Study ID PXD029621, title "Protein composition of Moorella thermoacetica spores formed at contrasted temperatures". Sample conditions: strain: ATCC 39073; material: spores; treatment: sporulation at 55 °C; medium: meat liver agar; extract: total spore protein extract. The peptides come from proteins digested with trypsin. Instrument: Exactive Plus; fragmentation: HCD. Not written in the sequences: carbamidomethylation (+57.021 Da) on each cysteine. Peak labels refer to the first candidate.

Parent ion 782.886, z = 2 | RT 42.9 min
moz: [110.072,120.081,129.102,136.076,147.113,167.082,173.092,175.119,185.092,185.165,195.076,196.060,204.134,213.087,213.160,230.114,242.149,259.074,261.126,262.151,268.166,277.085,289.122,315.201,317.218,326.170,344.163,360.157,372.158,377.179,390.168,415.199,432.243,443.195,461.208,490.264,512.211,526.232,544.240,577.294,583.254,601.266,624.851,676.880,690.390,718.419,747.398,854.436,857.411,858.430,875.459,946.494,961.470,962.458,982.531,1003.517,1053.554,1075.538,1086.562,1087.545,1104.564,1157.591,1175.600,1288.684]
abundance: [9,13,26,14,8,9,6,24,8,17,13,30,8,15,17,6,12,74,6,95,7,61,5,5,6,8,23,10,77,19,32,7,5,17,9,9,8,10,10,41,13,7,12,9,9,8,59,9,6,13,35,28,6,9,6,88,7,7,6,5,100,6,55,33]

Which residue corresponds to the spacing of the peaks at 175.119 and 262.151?
Subtraction gives 87.032, which matches the residue mass of serine (S) (87.032).

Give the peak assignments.
175.119 y1
262.151 y2
377.179 y3
490.264 y4
577.294 y5
747.398 y7
875.459 y8
946.494 y9
1003.517 y10
1104.564 y11
1175.600 y12
1288.684 y13
277.085 b2
390.168 b3
461.208 b4
858.430 y8-NH3
1086.562 y11-H2O
1087.545 y11-NH3
1157.591 y12-H2O
213.087 b2-CH4SO
259.074 b2-H2O
326.170 b3-CH4SO
372.158 b3-H2O
443.195 b4-H2O
544.240 b5-H2O
601.266 b6-H2O
173.092 internal AT
230.114 internal ATG
261.126 internal M(+15.99)L

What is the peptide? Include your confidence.
1. EM(+15.99)LATGAQGLSLDSR 99%

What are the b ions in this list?
b2, b3 and b4.

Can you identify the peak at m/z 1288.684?
That peak, m/z 1288.684, is y13: the last 13 residues (LATGAQGLSLDSR), charge 1+.